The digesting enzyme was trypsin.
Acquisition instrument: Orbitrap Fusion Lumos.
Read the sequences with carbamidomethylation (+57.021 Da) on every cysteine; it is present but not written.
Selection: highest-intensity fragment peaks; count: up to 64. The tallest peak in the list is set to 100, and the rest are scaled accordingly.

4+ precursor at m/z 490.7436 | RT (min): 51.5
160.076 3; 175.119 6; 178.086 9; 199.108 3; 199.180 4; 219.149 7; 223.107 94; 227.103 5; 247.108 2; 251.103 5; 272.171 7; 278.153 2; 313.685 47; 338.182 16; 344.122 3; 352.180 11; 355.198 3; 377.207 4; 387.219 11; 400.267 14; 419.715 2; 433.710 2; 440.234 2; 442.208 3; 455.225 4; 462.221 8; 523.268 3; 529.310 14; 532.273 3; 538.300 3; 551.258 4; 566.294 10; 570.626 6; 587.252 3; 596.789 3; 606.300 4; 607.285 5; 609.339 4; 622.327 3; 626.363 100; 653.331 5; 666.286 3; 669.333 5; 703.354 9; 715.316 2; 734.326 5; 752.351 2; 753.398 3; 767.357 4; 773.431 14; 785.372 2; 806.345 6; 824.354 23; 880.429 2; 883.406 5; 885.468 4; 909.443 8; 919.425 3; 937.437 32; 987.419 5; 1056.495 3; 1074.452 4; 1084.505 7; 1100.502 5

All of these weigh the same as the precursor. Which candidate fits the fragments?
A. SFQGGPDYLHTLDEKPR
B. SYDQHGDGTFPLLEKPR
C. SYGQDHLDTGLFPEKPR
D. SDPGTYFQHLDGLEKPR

It is C, SYGQDHLDTGLFPEKPR. Matched b and y ions: 4 for A, 7 for B, 11 for C and 4 for D.

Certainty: 0.99
Annotated peaks: y1 at 175.119; internal PE-CO at 199.108; a2 at 223.107; internal PE at 227.103; b2 at 251.103; y2 at 272.171; y5++ at 313.685; internal PEK at 355.198; y6++ at 387.219; y3 at 400.267; y4 at 529.310; y15+++ at 570.626; y5-NH3 at 609.339; y5 at 626.363; y6 at 773.431; b10 at 1074.452